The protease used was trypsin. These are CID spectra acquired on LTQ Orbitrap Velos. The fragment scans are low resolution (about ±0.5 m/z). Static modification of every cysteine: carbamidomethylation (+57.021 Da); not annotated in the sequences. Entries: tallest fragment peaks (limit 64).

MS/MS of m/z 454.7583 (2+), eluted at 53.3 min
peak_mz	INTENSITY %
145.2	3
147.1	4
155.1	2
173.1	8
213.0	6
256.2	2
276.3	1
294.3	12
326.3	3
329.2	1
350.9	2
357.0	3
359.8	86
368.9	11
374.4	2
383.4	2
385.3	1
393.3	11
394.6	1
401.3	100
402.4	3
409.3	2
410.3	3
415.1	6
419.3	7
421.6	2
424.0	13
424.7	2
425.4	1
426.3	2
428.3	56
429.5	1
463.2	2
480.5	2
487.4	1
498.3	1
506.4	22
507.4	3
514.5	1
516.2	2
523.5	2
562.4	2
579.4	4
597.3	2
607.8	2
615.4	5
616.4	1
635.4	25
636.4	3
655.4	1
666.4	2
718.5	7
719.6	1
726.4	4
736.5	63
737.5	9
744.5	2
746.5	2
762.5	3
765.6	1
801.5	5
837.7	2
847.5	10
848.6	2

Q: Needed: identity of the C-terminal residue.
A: K, lysine.

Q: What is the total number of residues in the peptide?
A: Number of residues: 8.

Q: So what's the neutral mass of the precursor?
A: A neutral mass of 907.502 Da follows from (m/z − 1.00728) × 2.

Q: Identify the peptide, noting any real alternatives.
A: ATTELVFK
Match confidence: confident

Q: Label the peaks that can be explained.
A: 147.1 -> y1, 294.3 -> y2, 393.3 -> y3, 506.4 -> y4, 635.4 -> y5, 736.5 -> y6, 368.9 -> y6++, 419.3 -> y7++, 173.1 -> b2, 516.2 -> b5, 615.4 -> b6, 762.5 -> b7, 718.5 -> y6-H2O, 359.8 -> y6-H2O++, 155.1 -> b2-H2O, 256.2 -> b3-H2O, 597.3 -> b6-H2O, 744.5 -> b7-H2O, 145.2 -> a2, 507.4 -> y4 isotope, 616.4 -> b6 isotope, 636.4 -> y5 isotope, 719.6 -> y6-H2O isotope, 737.5 -> y6 isotope

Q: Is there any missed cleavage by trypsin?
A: None present.

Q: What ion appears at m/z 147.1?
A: For m/z 147.1, the assignment is y1: the last residue (K), charge 1+.

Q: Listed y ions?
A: y1, y2, y3, y4, y5, y6 and y7.